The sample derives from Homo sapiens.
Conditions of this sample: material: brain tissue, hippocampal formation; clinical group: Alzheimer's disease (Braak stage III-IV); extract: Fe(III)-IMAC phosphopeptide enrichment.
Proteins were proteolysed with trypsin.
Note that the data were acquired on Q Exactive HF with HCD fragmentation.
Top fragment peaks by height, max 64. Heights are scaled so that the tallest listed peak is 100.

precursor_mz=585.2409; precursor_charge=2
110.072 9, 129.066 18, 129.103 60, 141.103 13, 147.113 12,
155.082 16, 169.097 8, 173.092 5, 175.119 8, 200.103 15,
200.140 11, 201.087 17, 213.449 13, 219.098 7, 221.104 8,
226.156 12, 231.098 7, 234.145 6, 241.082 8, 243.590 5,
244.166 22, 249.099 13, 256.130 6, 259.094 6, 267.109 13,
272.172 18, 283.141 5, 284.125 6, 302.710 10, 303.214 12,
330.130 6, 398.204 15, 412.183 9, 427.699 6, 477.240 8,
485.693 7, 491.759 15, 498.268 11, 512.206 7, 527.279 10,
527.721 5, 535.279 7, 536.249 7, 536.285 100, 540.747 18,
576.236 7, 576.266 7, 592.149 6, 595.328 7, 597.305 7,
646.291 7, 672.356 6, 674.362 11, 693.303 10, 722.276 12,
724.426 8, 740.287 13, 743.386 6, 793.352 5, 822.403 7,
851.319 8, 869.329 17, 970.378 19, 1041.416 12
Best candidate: GAATEEEGT(ph)PK
Conf.: near certain, 99%
Modifications: phosphorylation on T9 | Formula: C44H73N12O23P | Error: +2.0 ppm | Explained intensity: 34% | Protein: Brain acid soluble protein 1 (BASP1, P80723) | Residues: 28-38 | Species: Homo sapiens | Precursor neutral mass: 1168.467 Da | Termini: one end was not made by the enzyme | Order not shown by the fragments: G1-A2, E6-T9
Annotated peaks: 129.066 b2; 129.103 y1-H2O; 147.113 y1; 200.103 b3; 226.156 y2-H2O; 244.166 y2; 283.141 b4-H2O; 412.183 b5-H2O; 485.693 y8++; 512.206 y9-H2O++; 536.249 parent-H3PO4++; 576.236 parent-H2O++; 722.276 y6-H2O; 740.287 y6; 851.319 y7-H2O; 869.329 y7; 970.378 y8; 1041.416 y9